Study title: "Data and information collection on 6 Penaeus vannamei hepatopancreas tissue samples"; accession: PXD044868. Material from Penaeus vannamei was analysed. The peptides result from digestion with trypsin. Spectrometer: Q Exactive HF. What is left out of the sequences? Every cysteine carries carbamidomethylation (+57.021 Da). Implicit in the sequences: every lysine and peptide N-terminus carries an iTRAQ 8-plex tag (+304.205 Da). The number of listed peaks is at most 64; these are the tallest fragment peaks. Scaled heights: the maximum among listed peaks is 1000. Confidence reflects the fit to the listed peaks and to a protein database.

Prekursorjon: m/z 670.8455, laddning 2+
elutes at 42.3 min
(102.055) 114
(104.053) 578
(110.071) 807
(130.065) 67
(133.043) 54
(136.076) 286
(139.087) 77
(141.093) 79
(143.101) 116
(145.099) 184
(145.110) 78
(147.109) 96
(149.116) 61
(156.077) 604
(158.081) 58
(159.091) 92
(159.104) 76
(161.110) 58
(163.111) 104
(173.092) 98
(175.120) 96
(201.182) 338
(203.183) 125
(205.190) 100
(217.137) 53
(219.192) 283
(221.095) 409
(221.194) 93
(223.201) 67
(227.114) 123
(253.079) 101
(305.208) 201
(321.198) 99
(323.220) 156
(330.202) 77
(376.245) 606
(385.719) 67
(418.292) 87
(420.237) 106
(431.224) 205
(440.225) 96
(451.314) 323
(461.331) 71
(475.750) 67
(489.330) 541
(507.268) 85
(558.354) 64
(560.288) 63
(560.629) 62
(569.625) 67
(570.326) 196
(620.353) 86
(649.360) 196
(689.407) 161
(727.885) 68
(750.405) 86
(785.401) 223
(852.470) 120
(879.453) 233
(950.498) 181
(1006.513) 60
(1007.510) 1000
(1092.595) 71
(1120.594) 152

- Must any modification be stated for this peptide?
  No.

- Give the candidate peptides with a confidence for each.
  AICTEAGLMA, probability 99%

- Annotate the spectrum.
  m/z 1007.510: b7+
m/z 376.245: b1+
m/z 104.053: imm. M
m/z 489.330: b2+
m/z 221.095: y2+
m/z 879.453: b5+
m/z 649.360: b3+
m/z 950.498: b6+
m/z 1120.594: b8+
m/z 102.055: imm. E
m/z 750.405: b4+
m/z 1092.595: a8+
m/z 461.331: a2+
m/z 133.043: imm. C(cam)

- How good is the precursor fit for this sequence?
  With a calculated m/z of 670.8464, the error comes to -1.4 ppm.

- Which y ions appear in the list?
  y2.

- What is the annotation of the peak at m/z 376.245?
  The ion b1+ gives the peak at m/z 376.245; it corresponds to the first residue (A), charge 1+.